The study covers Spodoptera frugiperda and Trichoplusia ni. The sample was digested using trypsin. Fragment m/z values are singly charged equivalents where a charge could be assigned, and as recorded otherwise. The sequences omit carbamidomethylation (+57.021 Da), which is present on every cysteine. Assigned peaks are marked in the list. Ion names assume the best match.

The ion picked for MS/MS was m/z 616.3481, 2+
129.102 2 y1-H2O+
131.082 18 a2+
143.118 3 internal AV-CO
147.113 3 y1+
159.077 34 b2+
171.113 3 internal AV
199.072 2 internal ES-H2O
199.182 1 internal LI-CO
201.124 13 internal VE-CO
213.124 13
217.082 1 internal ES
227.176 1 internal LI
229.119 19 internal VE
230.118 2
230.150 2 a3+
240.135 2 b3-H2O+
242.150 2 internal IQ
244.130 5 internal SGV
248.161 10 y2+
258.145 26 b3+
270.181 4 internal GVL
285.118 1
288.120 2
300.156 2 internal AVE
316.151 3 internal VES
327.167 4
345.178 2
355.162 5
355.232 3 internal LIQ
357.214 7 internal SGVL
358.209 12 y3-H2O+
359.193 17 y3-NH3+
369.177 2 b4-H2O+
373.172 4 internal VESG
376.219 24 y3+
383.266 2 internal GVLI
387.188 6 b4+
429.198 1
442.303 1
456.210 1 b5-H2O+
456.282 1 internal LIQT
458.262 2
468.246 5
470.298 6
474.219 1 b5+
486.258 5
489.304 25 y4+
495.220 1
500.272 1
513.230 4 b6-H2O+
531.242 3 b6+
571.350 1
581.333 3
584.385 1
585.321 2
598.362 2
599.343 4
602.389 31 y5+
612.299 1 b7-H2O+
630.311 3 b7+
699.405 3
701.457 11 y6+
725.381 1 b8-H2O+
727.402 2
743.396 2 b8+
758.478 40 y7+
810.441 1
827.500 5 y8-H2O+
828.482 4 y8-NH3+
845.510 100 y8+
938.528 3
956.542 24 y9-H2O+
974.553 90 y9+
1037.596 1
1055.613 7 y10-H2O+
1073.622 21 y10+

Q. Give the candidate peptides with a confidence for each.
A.
1. SAVESGVLIQTK - 0.99